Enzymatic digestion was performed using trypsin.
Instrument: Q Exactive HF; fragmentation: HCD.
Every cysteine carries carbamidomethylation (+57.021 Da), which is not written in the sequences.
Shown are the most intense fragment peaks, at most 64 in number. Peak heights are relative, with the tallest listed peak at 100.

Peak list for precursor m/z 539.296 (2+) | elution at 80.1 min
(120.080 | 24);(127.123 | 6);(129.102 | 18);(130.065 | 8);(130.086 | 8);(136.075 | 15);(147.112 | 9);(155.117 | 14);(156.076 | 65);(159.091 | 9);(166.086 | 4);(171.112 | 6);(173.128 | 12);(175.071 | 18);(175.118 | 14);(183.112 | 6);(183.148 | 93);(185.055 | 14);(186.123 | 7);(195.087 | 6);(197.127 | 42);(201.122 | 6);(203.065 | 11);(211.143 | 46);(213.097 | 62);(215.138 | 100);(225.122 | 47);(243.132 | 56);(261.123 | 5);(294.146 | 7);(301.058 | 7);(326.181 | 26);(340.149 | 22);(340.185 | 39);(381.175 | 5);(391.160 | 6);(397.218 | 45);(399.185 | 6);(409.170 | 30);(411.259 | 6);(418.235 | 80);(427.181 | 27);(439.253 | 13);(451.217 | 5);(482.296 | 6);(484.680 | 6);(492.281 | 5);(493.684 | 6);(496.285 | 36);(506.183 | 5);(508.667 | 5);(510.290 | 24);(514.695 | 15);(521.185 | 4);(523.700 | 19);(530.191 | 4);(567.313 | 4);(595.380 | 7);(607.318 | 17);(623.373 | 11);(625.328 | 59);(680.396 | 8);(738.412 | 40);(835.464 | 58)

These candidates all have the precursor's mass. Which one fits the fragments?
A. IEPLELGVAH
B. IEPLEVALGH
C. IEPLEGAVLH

Candidate B. Matched ions (b and y): 9 for A, 11 for B and 8 for C.

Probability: 99%
Peaks accounted for:
y1 156.08
int. VA 171.11
int. PL-CO 183.15
y2-H2O 195.09
int. PL 211.14
y2 213.10
a2 215.14
b2-H2O 225.12
b2 243.13
y3 326.18
b3 340.19
y4 397.22
y8 2+ 418.24
int. PLEV 439.25
y5 496.29
int. PLEVA 510.29
y6-H2O 607.32
int. PLEVAL 623.37
y6 625.33
y7 738.41
y8 835.46